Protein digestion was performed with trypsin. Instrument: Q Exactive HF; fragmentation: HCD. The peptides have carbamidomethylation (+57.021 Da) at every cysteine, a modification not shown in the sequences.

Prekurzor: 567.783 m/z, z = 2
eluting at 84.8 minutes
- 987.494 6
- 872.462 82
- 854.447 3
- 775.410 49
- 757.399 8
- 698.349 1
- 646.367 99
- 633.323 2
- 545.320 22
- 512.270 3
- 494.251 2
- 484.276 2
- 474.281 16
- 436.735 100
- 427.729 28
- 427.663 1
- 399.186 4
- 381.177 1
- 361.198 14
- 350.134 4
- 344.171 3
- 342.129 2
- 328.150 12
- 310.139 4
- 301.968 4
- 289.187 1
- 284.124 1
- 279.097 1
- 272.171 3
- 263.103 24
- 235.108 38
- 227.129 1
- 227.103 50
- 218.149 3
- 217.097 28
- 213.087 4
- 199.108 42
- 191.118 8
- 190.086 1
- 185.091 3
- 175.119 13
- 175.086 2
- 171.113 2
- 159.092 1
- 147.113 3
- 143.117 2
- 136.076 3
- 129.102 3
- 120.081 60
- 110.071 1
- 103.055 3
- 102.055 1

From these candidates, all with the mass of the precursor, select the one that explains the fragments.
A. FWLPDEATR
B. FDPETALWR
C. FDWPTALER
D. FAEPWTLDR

Answer: B
In terms of matched b and y ions, the counts are 3 for A, 11 for B, 6 for C and 3 for D.

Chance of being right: 0.99
Labelled peaks: 175.12 = y1+, 361.20 = y2+, 474.28 = y3+, 545.32 = y4+, 646.37 = y5+, 775.41 = y6+, 872.46 = y7+, 436.74 = y7++, 987.49 = y8+, 494.25 = y8++, 263.10 = b2+, 344.17 = y2-NH3+, 757.40 = y6-H2O+, 854.45 = y7-H2O+, 427.73 = y7-H2O++, 235.11 = a2+, 185.09 = int DP-CO, 199.11 = int PE-CO, 213.09 = int DP, 227.10 = int PE, 310.14 = int PET-H2O, 328.15 = int PET, 342.13 = int DPE, 399.19 = int PETA, 512.27 = int PETAL, 698.35 = int PETALW, 102.06 = imm E, 120.08 = imm F, 159.09 = imm W